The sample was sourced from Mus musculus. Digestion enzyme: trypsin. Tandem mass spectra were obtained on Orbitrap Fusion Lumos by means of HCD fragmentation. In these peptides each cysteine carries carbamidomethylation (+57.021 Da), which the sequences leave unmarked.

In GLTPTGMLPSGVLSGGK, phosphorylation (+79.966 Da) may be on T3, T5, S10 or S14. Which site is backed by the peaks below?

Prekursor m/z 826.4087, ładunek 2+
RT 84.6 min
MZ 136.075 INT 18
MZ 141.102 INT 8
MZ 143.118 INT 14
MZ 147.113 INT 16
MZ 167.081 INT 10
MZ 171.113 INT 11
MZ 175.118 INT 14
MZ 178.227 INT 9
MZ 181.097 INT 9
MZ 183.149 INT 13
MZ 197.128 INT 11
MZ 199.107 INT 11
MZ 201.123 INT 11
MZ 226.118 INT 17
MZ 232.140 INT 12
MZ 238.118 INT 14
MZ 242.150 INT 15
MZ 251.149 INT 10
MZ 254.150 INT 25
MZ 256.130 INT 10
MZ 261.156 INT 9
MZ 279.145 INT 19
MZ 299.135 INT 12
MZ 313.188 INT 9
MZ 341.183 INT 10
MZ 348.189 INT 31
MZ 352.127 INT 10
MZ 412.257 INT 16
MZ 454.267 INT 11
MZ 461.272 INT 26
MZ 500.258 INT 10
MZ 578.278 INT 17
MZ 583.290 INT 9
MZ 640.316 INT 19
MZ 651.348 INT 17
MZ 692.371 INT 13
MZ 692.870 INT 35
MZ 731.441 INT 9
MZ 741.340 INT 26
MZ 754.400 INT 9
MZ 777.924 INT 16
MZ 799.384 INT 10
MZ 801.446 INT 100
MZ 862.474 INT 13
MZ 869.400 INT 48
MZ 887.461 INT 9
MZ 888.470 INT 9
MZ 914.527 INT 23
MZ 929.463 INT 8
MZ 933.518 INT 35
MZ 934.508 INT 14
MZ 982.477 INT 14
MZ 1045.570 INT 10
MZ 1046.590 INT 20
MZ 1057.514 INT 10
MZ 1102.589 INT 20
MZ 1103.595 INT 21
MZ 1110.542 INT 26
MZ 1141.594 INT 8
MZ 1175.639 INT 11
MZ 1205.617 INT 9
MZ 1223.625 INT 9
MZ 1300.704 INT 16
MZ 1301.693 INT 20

Site: T3. Peptide: GLT(ph)PTGMLPSGVLSGGK. Modification at T3 explains b(3) at 352.127 and y(14) at 1300.704; modification at T5 does not. Checked against y(9) at 801.446, y(10) at 914.527 and y(12) at 1102.589: T3 fits, no fit for S10. The fragment evidence, y(4) at 348.189, y(5) at 461.272 and y(9) at 801.446, agrees with T3 but not with S14.

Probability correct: 99%
Peak labels:
  143.118 a(2)
  147.113 y(1)
  171.113 b(2)
  238.118 int. PTG-H2O
  254.150 b(3)-H3PO4
  256.130 int. PTG
  261.156 y(3)
  341.183 int. PSGV
  348.189 y(4)
  352.127 b(3)
  454.267 int. PSGVL
  461.272 y(5)
  640.316 b(7)-H3PO4
  692.371 y(15)-H3PO4++
  801.446 y(9)
  914.527 y(10)
  1045.570 y(11)
  1102.589 y(12)
  1103.595 y(12) iso1
  1300.704 y(14)